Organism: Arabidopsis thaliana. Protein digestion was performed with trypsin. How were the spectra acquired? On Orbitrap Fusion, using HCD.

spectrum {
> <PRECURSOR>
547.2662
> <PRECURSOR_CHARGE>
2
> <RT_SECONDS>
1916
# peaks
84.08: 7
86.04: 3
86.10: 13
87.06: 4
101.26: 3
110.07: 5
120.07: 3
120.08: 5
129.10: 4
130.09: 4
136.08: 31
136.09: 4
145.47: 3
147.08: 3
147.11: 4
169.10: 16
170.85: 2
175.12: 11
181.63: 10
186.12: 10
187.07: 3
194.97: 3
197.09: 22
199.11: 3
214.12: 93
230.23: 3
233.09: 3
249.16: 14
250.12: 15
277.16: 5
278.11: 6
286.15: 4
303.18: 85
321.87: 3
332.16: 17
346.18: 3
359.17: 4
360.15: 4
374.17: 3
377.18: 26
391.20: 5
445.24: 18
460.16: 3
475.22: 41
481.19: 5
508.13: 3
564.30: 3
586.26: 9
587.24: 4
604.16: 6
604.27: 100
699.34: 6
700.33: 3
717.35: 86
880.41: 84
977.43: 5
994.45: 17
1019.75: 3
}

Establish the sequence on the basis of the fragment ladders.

Precursor (2+) at m/z 547.2662: neutral mass 1092.518 Da.

y series, reading in from the C-terminus, initial value water plus a proton (19.018):
y1 175.12: +156.10 = R
y2 303.18: +128.06 = Q
y4 475.22: +172.04 = a mass that would fit D + G
y5 604.27: +129.05 = E
y6 717.35: +113.08 = L/I
y7 880.41: +163.06 = Y
y8 994.45: +114.04 = N
Delta (MH+ - last y): 99.08 = V

b fragments, read from the N-terminus, starting with one proton (1.007):
b2 214.12: +213.11 = a mass that would fit G + R, or N + V
b3 377.18: +163.06 = Y

That gives VNYLE[172.04 Da]QR; these steps do not settle the rest. Any L could be I.

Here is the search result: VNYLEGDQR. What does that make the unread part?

Gap 172.04 -> GD (172.048)
The peptide's calculated mass is 1092.520 Da.

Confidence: 0.99
Matched peaks:
175.12  y1
303.18  y2
475.22  y4
604.27  y5
717.35  y6
880.41  y7
994.45  y8
214.12  b2
377.18  b3
286.15  y2-NH3
586.26  y5-H2O
587.24  y5-NH3
699.34  y6-H2O
700.33  y6-NH3
977.43  y8-NH3
197.09  b2-NH3
360.15  b3-NH3
186.12  a2
187.07  internal EG
249.16  internal YL-CO
250.12  internal NY-CO
277.16  internal YL
278.11  internal NY
391.20  internal NYL
86.10  immonium L/I
87.06  immonium N
136.08  immonium Y